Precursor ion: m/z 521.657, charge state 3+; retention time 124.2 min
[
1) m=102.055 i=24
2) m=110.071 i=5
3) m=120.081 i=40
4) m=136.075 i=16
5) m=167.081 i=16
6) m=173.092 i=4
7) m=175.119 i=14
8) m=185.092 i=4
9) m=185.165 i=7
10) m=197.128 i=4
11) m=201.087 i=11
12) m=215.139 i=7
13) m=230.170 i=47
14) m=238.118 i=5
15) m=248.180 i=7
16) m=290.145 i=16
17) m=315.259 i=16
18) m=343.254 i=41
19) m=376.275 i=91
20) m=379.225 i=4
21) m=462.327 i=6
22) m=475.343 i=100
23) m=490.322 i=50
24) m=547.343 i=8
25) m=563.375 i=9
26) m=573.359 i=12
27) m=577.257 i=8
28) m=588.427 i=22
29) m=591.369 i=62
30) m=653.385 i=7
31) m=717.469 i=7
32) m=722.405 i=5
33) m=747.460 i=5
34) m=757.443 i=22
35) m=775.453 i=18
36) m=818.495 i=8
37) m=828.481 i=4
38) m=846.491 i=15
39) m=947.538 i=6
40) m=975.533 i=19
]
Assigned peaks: [(102.055, "imm. E"), (120.081, "imm. F"), (167.081, "int(PS-H2O)"), (173.092, "int(AE-CO)"), (185.092, "int(PS)"), (201.087, "int(AE)"), (230.170, "intact tag"), (315.259, "a1"), (343.254, "b1"), (376.275, "y1"), (462.327, "a2"), (475.343, "y2"), (490.322, "b2"), (563.375, "a3"), (573.359, "b3-H2O"), (588.427, "y3"), (591.369, "b3"), (717.469, "y4"), (747.460, "a5"), (757.443, "b5-H2O"), (775.453, "b5"), (818.495, "a6"), (828.481, "b6-H2O"), (846.491, "b6"), (947.538, "a7"), (975.533, "b7")]
Sequence: [TMT6plex]-IFTPSAEIVK[TMT6plex]
Estimated probability: 99%
Calculated monoisotopic mass: 1561.9485 Da
Organism: Mus musculus
Precursor neutral mass: 1561.949 Da

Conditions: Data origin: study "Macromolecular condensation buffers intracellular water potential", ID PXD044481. Organism of origin: Mus musculus. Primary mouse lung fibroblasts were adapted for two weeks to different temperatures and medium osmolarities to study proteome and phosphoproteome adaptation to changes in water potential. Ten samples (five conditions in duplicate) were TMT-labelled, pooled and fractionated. Digestion: trypsin. For these measurements the instrument was Q Exactive and fragmentation was done by HCD.